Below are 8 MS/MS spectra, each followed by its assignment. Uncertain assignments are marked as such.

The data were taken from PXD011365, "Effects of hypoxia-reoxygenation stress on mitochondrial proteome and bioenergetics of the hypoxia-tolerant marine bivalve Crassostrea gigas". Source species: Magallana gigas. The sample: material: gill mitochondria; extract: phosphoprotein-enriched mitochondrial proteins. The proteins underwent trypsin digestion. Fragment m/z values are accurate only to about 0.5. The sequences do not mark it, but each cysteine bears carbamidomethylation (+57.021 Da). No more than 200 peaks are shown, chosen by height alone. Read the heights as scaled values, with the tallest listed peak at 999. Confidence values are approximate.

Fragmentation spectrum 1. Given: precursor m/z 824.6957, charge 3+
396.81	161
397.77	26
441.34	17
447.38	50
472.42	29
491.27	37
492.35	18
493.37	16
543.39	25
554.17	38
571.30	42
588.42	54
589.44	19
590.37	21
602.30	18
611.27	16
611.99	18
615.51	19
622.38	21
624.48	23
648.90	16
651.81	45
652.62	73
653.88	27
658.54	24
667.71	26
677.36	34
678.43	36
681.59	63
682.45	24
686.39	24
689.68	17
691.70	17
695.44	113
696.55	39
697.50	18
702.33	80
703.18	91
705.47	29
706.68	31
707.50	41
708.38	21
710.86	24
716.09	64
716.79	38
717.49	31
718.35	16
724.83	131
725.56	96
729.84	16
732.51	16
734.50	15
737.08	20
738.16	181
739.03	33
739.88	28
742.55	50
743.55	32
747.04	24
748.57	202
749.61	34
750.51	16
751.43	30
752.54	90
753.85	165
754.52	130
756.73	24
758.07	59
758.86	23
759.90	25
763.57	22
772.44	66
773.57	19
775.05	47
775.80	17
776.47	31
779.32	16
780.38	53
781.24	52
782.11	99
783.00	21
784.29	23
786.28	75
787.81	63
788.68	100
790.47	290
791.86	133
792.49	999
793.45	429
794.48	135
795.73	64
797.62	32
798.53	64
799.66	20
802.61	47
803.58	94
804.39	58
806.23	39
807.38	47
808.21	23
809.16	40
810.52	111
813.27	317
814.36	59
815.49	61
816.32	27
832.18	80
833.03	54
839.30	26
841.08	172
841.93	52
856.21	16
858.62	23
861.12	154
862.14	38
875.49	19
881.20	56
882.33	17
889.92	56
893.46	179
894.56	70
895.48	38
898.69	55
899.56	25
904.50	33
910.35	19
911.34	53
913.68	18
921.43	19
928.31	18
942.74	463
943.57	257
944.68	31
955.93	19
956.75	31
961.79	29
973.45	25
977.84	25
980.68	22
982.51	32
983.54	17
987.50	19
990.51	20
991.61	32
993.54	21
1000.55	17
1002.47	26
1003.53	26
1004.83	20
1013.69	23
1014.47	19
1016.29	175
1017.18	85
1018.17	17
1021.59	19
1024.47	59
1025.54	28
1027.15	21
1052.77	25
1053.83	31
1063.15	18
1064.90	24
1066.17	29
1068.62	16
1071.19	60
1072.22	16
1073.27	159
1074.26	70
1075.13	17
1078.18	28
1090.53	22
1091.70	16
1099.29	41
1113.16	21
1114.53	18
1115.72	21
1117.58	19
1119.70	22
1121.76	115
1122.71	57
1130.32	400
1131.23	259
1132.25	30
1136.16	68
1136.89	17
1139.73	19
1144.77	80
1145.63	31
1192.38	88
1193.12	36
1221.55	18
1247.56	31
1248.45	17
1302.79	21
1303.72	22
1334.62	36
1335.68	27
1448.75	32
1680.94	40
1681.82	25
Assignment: SPFDDDTGRDDLNMTPGFSQTR (confident, 99%)
Assignments: y4 (491.27), y6 (695.44), y7 (792.49), y7^2 (396.81), y8 (893.46), y9 (1024.47), y20^2 (1144.77), b12 (1334.62), b13 (1448.75), b13^2 (724.83), b14^2 (790.47), b15^2 (841.08), y14-H2O^2 (810.52), b15-H2O^2 (832.18), y6 M+1 (696.55), y7 M+1 (793.45), y8 M+1 (894.56), y9 M+1 (1025.54), b12 M+1 (1335.68)

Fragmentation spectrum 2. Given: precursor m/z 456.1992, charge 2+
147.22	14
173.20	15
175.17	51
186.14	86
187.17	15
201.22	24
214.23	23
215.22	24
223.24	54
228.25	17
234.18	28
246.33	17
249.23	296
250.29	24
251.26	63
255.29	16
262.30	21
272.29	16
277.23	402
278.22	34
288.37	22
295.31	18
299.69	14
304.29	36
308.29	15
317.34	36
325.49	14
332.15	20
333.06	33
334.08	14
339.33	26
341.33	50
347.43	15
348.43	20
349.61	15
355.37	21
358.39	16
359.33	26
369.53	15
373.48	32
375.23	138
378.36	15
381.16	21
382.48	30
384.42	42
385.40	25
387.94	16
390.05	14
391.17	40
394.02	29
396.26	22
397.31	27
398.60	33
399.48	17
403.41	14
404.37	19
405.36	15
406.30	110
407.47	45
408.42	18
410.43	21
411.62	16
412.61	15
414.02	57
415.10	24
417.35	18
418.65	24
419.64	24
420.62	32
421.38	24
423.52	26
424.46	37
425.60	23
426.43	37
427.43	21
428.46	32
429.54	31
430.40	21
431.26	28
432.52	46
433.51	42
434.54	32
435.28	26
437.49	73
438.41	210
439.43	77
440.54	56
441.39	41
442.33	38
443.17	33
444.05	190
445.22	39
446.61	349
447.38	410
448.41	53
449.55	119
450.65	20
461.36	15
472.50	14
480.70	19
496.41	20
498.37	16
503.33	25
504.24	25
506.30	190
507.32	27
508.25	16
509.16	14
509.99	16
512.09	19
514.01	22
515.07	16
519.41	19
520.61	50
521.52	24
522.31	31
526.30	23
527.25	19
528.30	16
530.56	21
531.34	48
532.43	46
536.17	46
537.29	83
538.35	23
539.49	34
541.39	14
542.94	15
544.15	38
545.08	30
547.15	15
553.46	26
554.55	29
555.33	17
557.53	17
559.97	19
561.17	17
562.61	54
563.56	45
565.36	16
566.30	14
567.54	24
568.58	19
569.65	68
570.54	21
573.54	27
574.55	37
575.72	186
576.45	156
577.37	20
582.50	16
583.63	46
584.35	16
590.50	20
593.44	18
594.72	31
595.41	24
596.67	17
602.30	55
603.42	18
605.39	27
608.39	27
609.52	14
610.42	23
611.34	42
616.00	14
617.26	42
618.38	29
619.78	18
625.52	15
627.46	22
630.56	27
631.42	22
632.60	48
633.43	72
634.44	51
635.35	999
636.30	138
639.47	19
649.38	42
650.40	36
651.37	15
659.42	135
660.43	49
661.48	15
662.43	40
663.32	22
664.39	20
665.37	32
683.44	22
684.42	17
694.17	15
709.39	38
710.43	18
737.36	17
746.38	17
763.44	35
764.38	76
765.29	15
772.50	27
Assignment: FEEMAER (probable, 90%)
Assignments: y1 (175.17), y2 (304.29), y3 (375.23), y4 (506.30), y5 (635.35), y6 (764.38), b2 (277.23), b3 (406.30), b4 (537.29), b5 (608.39), a2 (249.23), parent-H2O^2 (447.38), y4 M+1 (507.32), b4 M+1 (538.35), y5 M+1 (636.30), y6 M+1 (765.29)

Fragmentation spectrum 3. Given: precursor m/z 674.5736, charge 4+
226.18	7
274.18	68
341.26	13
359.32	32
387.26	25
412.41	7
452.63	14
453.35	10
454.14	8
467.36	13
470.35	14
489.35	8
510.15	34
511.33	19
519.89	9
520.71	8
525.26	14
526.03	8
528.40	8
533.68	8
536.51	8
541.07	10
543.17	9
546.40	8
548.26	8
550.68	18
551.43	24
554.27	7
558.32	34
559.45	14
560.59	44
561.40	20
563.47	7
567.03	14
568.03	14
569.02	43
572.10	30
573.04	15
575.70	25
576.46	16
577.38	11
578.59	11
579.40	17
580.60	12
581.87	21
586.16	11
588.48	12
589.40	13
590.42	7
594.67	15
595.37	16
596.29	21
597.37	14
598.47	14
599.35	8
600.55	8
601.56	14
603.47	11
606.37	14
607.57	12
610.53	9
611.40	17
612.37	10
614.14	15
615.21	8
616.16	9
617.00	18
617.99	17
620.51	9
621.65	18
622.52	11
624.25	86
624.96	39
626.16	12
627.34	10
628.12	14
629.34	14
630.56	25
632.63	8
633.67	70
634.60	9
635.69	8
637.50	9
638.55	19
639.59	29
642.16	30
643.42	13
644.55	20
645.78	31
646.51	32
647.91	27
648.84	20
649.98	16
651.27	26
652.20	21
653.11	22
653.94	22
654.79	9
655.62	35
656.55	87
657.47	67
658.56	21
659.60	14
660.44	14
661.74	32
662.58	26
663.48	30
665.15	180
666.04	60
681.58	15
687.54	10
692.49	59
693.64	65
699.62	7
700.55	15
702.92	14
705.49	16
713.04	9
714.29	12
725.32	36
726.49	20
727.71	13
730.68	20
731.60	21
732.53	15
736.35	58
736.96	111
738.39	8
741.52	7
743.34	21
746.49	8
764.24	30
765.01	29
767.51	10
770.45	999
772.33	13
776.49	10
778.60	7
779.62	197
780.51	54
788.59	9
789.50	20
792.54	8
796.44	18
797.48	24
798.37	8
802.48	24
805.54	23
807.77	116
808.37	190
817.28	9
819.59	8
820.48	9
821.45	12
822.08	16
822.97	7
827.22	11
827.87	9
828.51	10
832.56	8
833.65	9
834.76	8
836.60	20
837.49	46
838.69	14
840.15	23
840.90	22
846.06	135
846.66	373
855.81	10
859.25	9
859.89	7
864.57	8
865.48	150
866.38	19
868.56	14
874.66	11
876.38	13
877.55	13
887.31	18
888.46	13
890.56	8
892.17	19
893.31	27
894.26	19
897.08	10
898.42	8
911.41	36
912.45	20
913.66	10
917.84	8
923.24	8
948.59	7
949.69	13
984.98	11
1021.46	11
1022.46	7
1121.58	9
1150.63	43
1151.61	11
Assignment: not identified

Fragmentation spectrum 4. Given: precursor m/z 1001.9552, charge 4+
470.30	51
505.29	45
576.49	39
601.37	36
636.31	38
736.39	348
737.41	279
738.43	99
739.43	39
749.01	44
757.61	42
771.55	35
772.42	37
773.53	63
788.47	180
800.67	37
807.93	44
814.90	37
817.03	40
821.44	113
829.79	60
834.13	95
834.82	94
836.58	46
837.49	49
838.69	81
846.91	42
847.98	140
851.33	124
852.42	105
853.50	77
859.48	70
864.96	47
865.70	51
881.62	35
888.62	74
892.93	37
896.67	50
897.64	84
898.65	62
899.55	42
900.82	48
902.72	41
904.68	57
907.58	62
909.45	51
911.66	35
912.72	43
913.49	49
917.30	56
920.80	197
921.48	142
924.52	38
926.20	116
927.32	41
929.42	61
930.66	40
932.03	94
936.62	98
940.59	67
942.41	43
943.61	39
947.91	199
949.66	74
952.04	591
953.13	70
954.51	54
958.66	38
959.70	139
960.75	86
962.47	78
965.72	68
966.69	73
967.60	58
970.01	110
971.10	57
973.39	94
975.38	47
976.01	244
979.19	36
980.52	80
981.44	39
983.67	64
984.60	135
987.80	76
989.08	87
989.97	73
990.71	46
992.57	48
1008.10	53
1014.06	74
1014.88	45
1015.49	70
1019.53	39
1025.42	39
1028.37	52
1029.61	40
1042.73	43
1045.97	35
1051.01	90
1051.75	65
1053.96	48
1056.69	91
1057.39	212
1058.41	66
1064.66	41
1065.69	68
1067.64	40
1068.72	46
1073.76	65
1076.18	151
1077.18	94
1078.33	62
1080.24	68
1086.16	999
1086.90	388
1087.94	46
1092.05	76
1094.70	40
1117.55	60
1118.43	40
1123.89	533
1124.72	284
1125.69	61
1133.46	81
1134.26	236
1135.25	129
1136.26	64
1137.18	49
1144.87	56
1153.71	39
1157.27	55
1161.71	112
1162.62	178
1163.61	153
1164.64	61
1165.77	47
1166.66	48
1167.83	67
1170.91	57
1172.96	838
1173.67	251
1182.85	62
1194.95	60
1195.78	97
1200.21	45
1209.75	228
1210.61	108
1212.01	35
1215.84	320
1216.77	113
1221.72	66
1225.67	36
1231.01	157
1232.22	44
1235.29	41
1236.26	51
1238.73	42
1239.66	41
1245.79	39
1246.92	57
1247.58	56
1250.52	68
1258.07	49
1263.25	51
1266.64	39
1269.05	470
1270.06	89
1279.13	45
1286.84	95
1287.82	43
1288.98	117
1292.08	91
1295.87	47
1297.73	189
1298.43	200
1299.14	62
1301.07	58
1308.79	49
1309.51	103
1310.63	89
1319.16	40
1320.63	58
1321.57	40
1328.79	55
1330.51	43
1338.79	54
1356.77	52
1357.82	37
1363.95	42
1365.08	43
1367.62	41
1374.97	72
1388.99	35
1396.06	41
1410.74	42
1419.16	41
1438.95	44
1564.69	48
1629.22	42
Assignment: no reliable match

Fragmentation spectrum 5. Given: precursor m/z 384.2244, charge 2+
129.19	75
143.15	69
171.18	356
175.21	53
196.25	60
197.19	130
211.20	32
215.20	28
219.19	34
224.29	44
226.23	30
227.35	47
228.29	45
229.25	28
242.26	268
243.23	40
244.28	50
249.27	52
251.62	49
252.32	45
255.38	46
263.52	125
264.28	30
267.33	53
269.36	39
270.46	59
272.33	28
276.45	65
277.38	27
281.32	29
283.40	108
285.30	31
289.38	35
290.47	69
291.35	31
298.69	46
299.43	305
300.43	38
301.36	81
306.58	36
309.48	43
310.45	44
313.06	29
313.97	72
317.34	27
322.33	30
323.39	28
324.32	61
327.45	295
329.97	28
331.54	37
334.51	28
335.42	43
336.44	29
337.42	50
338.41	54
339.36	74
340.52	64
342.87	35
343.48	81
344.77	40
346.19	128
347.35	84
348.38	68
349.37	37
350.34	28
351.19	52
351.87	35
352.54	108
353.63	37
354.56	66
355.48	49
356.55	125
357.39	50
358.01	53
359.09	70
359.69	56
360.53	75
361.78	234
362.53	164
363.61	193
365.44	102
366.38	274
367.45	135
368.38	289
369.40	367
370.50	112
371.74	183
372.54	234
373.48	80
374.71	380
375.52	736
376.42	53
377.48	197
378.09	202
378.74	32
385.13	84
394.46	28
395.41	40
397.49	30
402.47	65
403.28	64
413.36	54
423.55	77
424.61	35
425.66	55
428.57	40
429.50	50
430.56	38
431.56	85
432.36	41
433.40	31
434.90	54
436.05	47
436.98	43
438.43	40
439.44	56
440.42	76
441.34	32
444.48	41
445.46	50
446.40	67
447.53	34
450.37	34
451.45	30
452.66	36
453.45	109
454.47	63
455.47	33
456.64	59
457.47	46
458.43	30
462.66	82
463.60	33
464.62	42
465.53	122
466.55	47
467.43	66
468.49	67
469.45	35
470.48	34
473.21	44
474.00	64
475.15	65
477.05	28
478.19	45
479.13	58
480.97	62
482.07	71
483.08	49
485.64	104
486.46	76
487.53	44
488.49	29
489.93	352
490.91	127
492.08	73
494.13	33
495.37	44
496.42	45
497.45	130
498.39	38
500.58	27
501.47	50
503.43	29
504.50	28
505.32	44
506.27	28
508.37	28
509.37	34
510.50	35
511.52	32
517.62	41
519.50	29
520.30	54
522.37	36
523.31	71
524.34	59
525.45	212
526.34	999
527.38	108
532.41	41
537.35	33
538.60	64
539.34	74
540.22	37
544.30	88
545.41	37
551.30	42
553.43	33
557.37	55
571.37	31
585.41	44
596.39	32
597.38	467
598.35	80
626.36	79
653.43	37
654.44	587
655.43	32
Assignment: NSPPKPK (unlikely, 30%)
Assignments: y6^2 (327.45), b4-H2O (378.09), parent-H2O^2 (375.52)

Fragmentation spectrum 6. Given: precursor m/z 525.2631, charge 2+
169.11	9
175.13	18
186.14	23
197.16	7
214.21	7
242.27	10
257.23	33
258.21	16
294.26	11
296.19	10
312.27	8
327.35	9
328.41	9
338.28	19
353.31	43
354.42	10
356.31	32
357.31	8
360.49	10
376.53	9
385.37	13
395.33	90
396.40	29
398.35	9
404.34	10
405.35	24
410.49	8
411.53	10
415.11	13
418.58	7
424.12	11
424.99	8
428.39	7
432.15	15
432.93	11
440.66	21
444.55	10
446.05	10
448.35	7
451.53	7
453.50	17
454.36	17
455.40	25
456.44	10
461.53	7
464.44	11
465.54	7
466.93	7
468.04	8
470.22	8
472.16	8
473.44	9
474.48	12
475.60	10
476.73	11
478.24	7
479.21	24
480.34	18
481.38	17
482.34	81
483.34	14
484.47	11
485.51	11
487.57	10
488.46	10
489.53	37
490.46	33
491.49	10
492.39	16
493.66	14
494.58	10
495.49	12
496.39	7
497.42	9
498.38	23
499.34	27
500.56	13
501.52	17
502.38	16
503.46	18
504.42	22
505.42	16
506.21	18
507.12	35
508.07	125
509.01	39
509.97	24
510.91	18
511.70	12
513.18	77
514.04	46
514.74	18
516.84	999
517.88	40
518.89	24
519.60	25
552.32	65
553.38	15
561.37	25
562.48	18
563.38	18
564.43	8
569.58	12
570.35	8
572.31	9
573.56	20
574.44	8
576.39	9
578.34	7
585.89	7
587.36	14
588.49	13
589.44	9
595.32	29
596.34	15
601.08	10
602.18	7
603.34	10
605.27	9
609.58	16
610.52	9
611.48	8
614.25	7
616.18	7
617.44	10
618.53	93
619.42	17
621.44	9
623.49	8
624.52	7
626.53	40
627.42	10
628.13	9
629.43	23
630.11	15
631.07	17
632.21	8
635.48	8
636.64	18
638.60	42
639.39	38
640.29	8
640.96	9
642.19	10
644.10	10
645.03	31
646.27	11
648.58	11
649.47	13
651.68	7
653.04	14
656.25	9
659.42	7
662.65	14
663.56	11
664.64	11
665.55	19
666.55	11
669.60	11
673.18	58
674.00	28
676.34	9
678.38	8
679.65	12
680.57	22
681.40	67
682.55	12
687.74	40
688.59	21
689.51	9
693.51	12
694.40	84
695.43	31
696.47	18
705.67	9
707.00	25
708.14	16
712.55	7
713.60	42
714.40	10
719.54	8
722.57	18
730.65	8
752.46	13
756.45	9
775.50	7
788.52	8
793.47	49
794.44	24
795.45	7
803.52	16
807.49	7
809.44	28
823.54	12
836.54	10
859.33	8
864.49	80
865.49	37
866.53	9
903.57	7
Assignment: no reliable match

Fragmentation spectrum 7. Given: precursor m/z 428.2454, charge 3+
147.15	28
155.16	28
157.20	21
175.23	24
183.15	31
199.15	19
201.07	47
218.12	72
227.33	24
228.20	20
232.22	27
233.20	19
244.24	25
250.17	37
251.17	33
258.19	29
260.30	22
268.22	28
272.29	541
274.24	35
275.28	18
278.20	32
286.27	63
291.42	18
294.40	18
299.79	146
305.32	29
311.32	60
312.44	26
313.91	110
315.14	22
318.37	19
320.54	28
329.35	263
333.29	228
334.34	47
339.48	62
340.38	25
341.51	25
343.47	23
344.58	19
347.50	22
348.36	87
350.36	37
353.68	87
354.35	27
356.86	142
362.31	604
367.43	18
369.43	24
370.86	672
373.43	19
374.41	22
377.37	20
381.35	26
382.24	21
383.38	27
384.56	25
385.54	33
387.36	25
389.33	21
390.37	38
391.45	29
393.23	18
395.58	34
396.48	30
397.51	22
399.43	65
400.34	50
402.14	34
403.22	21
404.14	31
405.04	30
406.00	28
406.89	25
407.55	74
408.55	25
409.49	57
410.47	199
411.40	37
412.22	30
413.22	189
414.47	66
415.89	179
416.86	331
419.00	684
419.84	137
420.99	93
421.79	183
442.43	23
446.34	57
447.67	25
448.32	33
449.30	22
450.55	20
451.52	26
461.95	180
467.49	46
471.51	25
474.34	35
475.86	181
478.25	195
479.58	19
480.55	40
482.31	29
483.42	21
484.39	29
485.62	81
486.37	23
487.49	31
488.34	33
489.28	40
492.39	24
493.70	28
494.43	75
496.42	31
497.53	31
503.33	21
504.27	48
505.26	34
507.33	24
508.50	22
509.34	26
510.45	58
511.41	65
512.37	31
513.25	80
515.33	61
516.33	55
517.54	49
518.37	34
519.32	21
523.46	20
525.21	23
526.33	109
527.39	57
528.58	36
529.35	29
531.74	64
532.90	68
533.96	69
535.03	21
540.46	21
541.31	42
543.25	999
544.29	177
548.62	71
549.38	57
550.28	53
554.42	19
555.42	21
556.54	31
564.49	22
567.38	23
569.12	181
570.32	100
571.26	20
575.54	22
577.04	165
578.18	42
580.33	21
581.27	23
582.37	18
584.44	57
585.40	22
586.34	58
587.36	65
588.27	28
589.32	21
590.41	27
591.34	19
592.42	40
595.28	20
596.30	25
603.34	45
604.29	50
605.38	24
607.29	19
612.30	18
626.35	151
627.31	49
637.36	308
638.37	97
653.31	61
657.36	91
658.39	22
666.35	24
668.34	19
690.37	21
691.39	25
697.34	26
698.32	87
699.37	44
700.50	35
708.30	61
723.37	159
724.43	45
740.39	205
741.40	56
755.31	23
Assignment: LRDQINPITGR (probable, 90%)
Assignments: y3 (333.29), y5 (543.25), y5^2 (272.29), y6 (657.36), y6^2 (329.35), b5 (626.35), b5^2 (313.91), b6 (740.39), b6^2 (370.86), b7^2 (419.00), b8^2 (475.86), b9^2 or y5-NH3 (526.33), y5 M+1 (544.29), b5 M+1 (627.31), y6 M+1 (658.39), b6 M+1 (741.40)

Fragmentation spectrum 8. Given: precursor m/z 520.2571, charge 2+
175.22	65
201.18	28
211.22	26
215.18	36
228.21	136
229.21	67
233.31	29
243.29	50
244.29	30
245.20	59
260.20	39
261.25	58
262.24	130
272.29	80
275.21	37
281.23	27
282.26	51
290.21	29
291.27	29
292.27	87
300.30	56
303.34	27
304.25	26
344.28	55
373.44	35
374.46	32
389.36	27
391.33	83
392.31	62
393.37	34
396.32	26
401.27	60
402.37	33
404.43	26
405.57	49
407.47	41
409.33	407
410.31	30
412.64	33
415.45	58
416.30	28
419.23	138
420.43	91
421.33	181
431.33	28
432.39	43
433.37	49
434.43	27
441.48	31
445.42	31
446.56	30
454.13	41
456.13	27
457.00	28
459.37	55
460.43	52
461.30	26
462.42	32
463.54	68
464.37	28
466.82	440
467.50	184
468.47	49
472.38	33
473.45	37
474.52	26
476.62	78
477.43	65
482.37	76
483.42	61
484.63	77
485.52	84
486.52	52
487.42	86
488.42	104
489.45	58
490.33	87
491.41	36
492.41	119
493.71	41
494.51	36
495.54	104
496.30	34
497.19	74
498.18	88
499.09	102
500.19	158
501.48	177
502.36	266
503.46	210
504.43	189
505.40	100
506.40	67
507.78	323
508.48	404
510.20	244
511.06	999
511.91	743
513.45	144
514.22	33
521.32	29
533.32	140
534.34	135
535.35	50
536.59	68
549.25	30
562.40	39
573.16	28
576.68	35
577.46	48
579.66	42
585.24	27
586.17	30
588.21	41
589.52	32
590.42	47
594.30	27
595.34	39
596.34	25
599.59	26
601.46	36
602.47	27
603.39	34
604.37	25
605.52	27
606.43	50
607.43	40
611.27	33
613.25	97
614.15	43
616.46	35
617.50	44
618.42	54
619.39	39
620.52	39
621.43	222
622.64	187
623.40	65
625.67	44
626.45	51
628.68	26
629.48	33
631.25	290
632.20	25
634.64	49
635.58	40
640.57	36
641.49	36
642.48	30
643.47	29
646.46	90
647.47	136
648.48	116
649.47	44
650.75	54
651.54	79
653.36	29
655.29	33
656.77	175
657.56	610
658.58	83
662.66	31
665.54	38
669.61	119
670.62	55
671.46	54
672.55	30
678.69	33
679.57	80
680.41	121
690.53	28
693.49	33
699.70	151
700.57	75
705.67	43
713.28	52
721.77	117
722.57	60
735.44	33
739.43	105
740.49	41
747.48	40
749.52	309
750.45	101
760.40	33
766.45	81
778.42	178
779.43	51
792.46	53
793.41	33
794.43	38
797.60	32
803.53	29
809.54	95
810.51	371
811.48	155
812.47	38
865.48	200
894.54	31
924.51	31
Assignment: SSDEVLFSR (confident, 99%)
Assignments: y2 (262.24), y3 (409.33), y5 (621.43), b3 (290.21), b4 (419.23), b6 (631.25), b7 (778.42), b5-H2O (500.19), b6-H2O (613.25), b7-H2O (760.40), y7 or b8 (865.48), parent-H2O^2 (511.06), y3 M+1 (410.31), b6-H2O M+1 (614.15), b6 M+1 (632.20), b7 M+1 (779.43)